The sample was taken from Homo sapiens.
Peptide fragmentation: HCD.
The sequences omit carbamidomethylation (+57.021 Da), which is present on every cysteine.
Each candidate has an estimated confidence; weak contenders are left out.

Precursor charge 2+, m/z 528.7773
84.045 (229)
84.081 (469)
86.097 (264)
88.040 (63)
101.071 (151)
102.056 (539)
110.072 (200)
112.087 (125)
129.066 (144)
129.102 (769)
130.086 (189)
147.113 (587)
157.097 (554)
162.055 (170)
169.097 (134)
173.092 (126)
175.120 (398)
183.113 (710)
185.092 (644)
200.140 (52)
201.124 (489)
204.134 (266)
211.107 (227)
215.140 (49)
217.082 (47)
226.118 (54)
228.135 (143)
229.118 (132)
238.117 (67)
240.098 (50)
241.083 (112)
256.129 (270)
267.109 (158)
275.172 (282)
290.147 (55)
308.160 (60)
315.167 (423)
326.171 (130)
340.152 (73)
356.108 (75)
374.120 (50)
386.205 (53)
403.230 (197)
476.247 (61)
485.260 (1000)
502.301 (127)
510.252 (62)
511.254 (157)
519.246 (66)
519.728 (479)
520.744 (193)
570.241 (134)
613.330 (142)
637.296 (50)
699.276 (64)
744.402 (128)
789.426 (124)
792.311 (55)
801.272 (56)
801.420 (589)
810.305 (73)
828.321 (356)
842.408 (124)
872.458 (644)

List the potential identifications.
1. SPAGNQVQAGK - 0.99

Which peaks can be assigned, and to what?
y10 2+ = 485.260, y1-H2O = 129.102, b2 = 185.092, y9 = 872.458, y8 = 801.420, y1 = 147.113, a2 = 157.097, imm. K-NH3 = 84.081, y3 = 275.172, b3 = 256.129, y2 = 204.134, imm. Q-NH3 = 84.045, y4 = 403.230, y1-NH3 = 130.086, imm. Q = 101.071, int AG = 129.066, a3 = 228.135, y6-NH3 = 613.330, int PA = 169.097, y7 = 744.402, y5 = 502.301, b3-H2O = 238.117, int PAG = 226.118, y4-NH3 = 386.205, b7-NH3 = 637.296

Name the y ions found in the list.
y1, y2, y3, y4, y5, y7, y8, y9 and y10.